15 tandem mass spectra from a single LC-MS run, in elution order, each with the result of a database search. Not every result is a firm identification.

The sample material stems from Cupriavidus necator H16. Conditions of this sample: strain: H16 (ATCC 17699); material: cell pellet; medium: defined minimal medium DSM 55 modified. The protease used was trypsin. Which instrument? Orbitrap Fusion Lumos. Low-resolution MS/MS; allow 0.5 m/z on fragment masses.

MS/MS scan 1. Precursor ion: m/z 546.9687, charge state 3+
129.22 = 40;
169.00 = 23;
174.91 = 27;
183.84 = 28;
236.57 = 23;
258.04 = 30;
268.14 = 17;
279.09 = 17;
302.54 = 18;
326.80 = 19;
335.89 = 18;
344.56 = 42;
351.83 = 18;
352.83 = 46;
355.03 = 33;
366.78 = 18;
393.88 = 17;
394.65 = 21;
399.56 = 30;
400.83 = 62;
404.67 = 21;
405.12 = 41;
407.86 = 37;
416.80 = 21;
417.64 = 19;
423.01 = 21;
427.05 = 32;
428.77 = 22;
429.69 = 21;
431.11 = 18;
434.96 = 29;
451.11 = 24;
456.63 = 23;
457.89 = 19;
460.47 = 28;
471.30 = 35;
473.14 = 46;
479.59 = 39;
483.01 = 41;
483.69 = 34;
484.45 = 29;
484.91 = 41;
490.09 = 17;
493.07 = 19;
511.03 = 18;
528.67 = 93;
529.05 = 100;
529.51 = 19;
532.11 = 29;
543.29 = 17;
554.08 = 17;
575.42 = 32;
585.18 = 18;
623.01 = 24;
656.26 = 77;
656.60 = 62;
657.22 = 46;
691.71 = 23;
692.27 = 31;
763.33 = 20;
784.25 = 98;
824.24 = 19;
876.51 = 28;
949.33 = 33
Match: ITKVSQPTQANPAQR
Probability: 0.85
Mods: none | Molecular formula: C69H119N23O23 | Theoretical neutral mass: 1637.8849 Da | Explained intensity: 18% | Measured neutral mass: 1637.884 Da
Labelled peaks: 529.05 b5 | 784.25 y7 | 656.26 y6 | 471.30 y4 | 174.91 y1 | 763.33 y14++ | 585.18 y5

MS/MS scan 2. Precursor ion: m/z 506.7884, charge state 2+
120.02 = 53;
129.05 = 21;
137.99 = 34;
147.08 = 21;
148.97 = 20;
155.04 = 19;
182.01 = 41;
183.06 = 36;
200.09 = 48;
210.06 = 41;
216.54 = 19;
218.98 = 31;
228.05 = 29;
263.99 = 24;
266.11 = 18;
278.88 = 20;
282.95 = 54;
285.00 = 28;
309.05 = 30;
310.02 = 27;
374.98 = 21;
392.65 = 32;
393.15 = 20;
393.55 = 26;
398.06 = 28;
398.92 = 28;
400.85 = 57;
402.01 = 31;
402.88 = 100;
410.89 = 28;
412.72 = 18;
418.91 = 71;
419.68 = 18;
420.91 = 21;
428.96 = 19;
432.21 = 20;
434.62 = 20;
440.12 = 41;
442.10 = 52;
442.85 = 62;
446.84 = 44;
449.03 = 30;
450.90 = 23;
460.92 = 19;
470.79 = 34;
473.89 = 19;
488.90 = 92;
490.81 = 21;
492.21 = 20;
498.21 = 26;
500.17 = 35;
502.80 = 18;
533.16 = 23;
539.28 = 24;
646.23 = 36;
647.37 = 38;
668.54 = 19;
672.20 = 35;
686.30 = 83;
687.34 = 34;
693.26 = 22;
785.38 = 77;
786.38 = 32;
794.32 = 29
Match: QVVFVHGAR
Probability: 0.85
Mods: none | Molecular formula: C46H73N15O11 | Theoretical neutral mass: 1011.5614 Da | Explained intensity: 28% | Measured neutral mass: 1011.562 Da
Labelled peaks: 686.30 y6 | 785.38 y7 | 442.85 y8++ | 120.02 imm. F | 200.09 a2 | 210.06 b2-H2O | 440.12 y4 | 687.34 y6 isotope | 786.38 y7 isotope | 309.05 b3-H2O | 228.05 b2 | 539.28 y5 | 693.26 b6-NH3 | 393.15 y7++

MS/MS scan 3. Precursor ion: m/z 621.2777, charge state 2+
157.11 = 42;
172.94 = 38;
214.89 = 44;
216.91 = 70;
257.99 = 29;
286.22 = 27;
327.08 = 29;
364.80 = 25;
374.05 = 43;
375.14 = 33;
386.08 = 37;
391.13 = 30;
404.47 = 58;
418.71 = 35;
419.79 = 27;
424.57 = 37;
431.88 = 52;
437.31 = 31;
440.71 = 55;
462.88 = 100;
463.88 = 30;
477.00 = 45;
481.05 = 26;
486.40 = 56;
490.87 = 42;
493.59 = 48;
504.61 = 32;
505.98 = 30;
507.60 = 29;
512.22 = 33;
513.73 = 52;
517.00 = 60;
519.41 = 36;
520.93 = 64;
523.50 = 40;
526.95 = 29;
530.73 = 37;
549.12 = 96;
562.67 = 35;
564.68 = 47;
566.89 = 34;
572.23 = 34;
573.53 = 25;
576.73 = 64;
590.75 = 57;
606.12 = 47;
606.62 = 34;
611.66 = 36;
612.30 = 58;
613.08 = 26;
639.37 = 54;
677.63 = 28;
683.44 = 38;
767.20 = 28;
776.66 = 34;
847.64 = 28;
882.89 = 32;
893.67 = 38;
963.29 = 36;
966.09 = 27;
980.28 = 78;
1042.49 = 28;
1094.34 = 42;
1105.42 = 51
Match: M(ox)NFNLSDEQK
Probability: 0.65
Measured neutral mass: 1240.541 Da
Labelled peaks: 980.28 y8 | 612.30 parent-H2O++ | 606.12 y5 | 1094.34 y9 | 490.87 y8++ | 505.98 b4-NH3 | 257.99 y2-NH3

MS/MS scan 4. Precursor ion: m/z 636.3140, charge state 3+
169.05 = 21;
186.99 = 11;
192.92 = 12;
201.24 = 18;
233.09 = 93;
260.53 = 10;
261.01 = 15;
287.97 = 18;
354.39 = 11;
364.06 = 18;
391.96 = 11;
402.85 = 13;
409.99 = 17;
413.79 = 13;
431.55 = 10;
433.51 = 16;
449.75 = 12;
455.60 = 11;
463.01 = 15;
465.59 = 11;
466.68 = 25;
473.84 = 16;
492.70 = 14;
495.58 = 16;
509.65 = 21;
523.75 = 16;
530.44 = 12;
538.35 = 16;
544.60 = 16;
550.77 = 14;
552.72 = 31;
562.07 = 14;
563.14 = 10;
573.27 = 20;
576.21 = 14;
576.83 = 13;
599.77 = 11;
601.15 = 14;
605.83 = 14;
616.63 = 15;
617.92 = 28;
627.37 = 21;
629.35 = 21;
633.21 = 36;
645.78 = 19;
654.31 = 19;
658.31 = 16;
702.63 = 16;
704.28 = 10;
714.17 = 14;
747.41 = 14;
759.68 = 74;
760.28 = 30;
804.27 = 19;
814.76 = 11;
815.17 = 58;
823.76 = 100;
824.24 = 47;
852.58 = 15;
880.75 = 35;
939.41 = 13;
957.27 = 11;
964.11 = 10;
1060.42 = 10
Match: M(ox)IQTESRLEVADNTGAR
Probability: 0.60
Measured neutral mass: 1905.920 Da
Labelled peaks: 823.76 y15++ | 233.09 a2 | 759.68 y14++ | 633.21 y6 | 880.75 y16++ | 552.72 b9++ | 466.68 y9++ | 523.75 y10++ | 261.01 b2 | 704.28 y7

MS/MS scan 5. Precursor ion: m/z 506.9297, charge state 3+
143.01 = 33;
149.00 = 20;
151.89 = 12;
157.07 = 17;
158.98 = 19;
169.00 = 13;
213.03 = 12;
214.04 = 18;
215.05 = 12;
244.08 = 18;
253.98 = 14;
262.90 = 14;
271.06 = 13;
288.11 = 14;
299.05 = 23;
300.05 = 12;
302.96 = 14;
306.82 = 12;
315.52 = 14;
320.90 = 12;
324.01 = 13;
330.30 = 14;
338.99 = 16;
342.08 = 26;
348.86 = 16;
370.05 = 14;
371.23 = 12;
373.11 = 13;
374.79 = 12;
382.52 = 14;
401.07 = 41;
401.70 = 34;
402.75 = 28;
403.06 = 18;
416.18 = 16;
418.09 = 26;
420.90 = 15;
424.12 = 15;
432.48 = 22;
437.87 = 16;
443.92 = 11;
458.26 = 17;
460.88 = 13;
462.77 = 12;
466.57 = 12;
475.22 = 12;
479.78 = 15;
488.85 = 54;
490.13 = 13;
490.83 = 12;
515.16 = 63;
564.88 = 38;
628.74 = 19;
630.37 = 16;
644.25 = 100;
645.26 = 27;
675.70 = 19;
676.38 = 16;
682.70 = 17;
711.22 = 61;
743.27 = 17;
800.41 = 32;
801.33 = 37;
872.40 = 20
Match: SSGATERQGASVGRR
Probability: 0.40
Measured neutral mass: 1517.767 Da
Labelled peaks: 644.25 y12++ | 515.16 b6-H2O | 214.04 b3-H2O | 157.07 b2-H2O or y1-H2O | 437.87 b9++

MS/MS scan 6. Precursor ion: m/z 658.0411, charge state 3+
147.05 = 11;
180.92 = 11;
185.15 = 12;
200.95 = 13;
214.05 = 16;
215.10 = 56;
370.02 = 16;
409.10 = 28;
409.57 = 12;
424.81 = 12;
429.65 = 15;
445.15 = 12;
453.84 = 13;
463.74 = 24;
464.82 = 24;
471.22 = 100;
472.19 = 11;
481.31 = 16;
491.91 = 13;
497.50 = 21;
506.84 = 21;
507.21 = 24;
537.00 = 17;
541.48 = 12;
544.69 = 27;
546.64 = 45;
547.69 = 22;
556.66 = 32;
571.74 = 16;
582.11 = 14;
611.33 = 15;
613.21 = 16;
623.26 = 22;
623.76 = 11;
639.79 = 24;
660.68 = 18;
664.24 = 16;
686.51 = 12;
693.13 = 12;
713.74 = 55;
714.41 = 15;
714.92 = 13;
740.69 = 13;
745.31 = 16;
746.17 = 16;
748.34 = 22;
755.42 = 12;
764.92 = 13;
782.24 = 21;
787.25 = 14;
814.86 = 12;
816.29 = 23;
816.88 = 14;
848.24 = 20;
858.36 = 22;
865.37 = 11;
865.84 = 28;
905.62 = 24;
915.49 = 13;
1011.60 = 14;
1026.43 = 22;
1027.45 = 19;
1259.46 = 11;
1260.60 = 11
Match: EITTTVTAQITKVDPAKR
Probability: 0.65
Measured neutral mass: 1971.101 Da
Labelled peaks: 471.22 y4 | 215.10 a2 | 713.74 y13++ | 865.84 y16++ | 746.17 b7 | 664.24 y12++ | 764.92 y14++ | 814.86 y15++ | 445.15 b4 | 472.19 y4 isotope

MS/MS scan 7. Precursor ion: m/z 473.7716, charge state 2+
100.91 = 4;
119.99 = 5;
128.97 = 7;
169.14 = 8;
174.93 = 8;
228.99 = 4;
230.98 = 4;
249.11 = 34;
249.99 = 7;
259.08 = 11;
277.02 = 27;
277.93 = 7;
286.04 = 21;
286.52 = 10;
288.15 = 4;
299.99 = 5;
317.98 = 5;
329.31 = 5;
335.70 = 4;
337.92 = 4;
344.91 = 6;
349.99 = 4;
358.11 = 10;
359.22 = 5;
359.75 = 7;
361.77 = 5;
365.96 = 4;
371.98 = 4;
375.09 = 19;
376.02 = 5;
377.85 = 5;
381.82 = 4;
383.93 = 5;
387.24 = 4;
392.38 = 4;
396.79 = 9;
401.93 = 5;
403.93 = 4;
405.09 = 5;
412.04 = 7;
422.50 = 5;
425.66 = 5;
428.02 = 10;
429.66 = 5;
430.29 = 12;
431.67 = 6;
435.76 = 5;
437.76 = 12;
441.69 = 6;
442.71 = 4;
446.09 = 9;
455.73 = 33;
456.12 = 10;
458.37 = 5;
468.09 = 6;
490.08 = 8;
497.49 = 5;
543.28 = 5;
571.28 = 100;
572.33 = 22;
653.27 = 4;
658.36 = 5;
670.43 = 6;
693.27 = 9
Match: EFVPVLSR
Probability: 0.45
Measured neutral mass: 945.529 Da
Labelled peaks: 571.28 y5 | 249.11 a2 | 277.02 b2 | 286.04 y5++ | 375.09 y3 | 259.08 b2-H2O | 456.12 y4-H2O or b4-NH3 | 358.11 b3-H2O or y3-NH3 | 174.93 y1 | 670.43 y6 | 119.99 imm. F | 653.27 y6-NH3

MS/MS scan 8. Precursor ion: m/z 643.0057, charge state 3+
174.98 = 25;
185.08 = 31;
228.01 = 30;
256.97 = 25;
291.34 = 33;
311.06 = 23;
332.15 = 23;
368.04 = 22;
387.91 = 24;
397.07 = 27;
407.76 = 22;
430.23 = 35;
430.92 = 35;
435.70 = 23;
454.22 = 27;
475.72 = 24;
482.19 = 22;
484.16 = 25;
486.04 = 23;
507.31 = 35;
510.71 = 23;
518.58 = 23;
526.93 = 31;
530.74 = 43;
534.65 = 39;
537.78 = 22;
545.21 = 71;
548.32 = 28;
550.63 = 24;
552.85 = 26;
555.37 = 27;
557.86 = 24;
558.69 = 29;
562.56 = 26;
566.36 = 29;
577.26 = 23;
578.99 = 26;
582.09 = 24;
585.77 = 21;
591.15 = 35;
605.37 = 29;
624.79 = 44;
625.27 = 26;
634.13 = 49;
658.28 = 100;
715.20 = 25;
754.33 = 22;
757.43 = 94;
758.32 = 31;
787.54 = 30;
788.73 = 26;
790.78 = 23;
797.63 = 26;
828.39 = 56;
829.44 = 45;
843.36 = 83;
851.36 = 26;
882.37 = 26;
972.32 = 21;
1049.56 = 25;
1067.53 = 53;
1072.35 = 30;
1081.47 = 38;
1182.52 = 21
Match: TGVRDDAQQQAVLDALAR
Probability: 0.95
Mods: none | Molecular formula: C79H135N27O29 | Theoretical neutral mass: 1925.9919 Da | Explained intensity: 32% | Measured neutral mass: 1925.995 Da
Labelled peaks: 658.28 y6 | 757.43 y7 | 843.36 b8 | 545.21 y5 | 828.39 y8 | 1081.47 b10-H2O | 430.23 y4 | 758.32 y7 isotope | 228.01 y2-H2O | 397.07 b4-NH3 | 174.98 y1 | 715.20 b7 | 486.04 b9++ | 585.77 b11++

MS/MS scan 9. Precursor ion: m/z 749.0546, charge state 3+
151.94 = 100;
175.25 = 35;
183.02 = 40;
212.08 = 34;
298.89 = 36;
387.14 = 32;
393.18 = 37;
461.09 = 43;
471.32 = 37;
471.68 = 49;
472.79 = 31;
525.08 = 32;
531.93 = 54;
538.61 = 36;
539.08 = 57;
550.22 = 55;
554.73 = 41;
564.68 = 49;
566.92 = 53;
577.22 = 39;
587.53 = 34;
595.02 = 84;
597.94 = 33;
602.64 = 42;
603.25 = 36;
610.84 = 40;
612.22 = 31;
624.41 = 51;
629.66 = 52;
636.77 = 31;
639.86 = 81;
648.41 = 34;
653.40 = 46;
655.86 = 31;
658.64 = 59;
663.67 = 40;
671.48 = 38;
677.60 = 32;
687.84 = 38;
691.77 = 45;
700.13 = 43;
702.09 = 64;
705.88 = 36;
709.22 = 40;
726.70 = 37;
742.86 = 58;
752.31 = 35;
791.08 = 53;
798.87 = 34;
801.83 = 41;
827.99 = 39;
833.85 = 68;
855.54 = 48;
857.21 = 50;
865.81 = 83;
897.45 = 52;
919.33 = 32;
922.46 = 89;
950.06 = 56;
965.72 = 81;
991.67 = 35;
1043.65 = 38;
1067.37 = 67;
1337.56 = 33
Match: AAATSIQVSPETLNDPEAFKR
Probability: 0.55
Measured neutral mass: 2244.142 Da
Labelled peaks: 922.46 y16++ | 865.81 y15++ | 801.83 y14++ | 709.22 y12++ | 752.31 y13++ | 175.25 y1 | 798.87 b16++

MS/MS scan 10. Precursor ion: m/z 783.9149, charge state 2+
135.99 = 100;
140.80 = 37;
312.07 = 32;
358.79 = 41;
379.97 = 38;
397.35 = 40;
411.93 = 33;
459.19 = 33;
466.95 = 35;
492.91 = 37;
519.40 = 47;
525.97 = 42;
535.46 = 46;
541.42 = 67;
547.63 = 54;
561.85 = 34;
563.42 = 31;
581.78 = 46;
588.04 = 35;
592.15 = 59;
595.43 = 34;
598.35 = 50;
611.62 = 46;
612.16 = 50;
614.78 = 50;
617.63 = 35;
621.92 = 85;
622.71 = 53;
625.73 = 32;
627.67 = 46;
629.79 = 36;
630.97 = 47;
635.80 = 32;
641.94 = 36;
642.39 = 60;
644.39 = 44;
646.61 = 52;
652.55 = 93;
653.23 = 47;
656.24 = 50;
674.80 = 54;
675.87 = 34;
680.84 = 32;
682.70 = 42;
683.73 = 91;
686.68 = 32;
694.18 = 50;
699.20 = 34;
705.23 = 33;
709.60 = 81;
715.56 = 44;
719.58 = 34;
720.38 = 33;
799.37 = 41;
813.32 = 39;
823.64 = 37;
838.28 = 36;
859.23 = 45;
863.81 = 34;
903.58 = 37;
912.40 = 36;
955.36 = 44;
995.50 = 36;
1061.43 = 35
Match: no peptide assigned
Measured neutral mass: 1565.815 Da

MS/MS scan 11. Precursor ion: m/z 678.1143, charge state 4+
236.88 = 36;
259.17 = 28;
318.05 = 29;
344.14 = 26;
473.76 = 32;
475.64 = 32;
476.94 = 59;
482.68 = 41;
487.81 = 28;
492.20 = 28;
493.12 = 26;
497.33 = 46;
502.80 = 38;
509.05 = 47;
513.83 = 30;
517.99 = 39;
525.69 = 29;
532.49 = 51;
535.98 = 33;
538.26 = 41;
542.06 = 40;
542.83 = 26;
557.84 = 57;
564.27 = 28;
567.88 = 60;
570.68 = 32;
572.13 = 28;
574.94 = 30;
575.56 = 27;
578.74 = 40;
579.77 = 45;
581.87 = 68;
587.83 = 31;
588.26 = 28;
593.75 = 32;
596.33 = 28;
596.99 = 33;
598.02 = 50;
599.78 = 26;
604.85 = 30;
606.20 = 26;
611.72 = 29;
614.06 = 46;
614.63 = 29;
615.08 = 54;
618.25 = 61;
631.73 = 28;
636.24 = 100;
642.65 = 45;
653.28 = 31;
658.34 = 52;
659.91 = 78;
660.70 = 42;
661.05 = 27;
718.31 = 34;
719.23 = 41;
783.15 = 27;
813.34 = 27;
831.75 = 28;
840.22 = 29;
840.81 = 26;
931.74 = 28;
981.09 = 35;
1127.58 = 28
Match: VHALAGSPPQAGSLAHALEAIDAAGVTGK
Probability: 0.90
Mods: none | Molecular formula: C118H193N35O38 | Theoretical neutral mass: 2708.4246 Da | Explained intensity: 18% | Measured neutral mass: 2708.428 Da
Labelled peaks: 636.24 b7 | 659.91 y21+++ | 542.06 y17+++ | 236.88 b2 | 718.31 y8 | 840.22 b18++ | 492.20 b5 | 1127.58 y12-NH3 | 783.15 b17++ | 840.81 y18++

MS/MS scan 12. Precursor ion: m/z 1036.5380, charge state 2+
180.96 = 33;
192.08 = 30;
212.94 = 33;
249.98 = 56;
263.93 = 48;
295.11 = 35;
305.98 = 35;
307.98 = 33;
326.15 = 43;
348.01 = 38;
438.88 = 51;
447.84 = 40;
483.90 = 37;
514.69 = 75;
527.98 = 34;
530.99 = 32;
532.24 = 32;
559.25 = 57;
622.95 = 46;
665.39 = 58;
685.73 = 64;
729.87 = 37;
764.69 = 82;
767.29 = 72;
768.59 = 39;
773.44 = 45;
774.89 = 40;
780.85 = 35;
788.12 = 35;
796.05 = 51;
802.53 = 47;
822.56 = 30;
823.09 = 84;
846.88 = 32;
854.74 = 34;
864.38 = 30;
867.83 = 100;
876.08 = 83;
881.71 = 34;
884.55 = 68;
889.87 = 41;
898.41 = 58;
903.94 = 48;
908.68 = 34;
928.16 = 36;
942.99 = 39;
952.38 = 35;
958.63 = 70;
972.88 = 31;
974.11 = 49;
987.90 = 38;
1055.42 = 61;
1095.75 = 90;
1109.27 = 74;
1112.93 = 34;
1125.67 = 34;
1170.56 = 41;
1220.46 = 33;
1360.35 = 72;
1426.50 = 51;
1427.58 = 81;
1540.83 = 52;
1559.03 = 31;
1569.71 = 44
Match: FEAIANPSLLENDADLAIR
Probability: 0.40
Measured neutral mass: 2071.061 Da
Labelled peaks: 898.41 y17++ | 665.39 y12++ | 1540.83 y14 | 773.44 y7 | 348.01 b3 | 532.24 b5

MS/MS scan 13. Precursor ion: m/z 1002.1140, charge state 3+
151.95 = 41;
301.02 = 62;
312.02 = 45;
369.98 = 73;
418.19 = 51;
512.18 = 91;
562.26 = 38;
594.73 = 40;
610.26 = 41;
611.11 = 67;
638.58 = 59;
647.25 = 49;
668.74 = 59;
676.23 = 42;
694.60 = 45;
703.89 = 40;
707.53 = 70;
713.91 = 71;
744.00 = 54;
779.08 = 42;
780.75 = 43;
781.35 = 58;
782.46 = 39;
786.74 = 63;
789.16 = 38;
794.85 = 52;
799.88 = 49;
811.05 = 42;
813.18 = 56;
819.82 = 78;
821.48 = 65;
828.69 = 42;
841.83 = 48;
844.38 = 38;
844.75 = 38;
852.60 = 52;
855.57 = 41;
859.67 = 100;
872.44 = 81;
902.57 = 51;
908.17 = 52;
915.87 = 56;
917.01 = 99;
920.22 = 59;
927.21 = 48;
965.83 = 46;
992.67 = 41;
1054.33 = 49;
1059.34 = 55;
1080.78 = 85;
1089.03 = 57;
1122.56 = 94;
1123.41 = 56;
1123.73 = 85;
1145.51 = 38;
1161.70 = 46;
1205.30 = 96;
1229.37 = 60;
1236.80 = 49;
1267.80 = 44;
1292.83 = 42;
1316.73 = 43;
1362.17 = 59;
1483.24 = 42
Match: unassigned
Measured neutral mass: 3003.320 Da

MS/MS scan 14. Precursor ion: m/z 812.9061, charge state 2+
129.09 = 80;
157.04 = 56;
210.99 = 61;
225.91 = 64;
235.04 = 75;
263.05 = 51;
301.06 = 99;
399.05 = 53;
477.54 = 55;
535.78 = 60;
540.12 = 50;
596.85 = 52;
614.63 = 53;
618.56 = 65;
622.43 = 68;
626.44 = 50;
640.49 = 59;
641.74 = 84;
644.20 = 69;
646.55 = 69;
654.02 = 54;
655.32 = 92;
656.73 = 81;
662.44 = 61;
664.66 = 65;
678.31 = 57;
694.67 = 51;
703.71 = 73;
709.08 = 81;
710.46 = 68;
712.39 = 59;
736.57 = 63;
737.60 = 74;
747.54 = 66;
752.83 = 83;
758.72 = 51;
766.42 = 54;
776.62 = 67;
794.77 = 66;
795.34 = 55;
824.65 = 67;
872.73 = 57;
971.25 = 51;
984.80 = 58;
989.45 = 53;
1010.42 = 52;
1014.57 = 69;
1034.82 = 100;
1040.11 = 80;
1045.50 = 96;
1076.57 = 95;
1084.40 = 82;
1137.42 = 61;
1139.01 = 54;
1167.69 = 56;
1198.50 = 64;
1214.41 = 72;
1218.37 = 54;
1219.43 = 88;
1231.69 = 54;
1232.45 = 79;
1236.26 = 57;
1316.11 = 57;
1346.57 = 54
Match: no confident match
Measured neutral mass: 1623.798 Da

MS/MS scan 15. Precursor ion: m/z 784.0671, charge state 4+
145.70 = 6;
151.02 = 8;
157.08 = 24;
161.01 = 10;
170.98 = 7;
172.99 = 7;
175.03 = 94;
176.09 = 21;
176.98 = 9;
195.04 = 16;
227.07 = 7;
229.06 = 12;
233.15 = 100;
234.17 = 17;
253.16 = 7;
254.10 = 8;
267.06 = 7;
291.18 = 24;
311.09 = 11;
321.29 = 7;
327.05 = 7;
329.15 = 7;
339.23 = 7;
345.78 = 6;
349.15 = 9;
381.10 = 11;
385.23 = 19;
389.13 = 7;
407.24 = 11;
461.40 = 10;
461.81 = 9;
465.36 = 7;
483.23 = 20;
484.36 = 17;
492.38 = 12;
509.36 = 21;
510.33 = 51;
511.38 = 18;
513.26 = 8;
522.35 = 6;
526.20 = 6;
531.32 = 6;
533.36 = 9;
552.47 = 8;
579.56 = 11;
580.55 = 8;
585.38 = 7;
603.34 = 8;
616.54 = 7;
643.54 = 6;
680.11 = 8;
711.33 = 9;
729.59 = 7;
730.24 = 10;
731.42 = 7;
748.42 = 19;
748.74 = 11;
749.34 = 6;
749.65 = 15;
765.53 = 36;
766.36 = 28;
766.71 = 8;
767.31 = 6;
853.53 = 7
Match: no confident match
Measured neutral mass: 3132.239 Da